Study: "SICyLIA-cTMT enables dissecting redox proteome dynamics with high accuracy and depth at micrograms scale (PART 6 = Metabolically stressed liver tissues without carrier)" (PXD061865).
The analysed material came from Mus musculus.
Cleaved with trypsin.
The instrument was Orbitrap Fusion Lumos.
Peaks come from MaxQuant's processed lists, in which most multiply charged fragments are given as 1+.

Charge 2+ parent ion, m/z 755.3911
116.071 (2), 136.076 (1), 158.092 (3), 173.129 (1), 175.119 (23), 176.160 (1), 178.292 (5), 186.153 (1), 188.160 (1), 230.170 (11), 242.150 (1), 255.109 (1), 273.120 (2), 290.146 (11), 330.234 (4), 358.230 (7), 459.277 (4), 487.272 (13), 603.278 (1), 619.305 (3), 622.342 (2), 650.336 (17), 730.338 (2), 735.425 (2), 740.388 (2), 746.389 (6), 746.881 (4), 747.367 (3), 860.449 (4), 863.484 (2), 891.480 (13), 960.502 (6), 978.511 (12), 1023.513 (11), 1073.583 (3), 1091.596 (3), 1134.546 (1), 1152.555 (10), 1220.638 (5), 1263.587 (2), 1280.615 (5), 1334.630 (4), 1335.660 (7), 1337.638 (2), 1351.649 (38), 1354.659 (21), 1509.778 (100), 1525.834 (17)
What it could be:
  [+229.1629]-QQ[+0.9840]YLQSIEDR | 0.99
PTMs: a TMT 6/10/11-plex tag on the N-terminus and deamidation on Q2 | Chemical formula: C62[13C]4H105N16[15N]O23 | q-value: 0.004 | Protein match: Succinate dehydrogenase [ubiquinone] iron-sulfur subunit, mitochondrial (Sdhb, Q9CQA3) | Species: Mus musculus | Stretches of unproven order: none
Peak labels:
precursor	1509.78
y(1)	175.12
b(3)	650.34
b(5)	891.48
b(2)	487.27
b(6)	978.51
tag ion	230.17
y(8)	1023.51
y(2)	290.15
y(9)	1152.56
b(9)	1335.66
b(1)	358.23
b(6)-18	960.50
precursor-18^2+	746.39
b(8)	1220.64
y(7)	860.45
a(1)	330.23
precursor-17^2+	746.88
a(2)	459.28
y(1)-17	158.09
y(6)	747.37
b(7)	1091.60
y(5)	619.31
b(7)-18	1073.58
a(3)	622.34
y(6)-17	730.34
y(2)-17	273.12
a(5)	863.48
int(LQ)	242.15
y(9)-18	1134.55
imm(Y)	136.08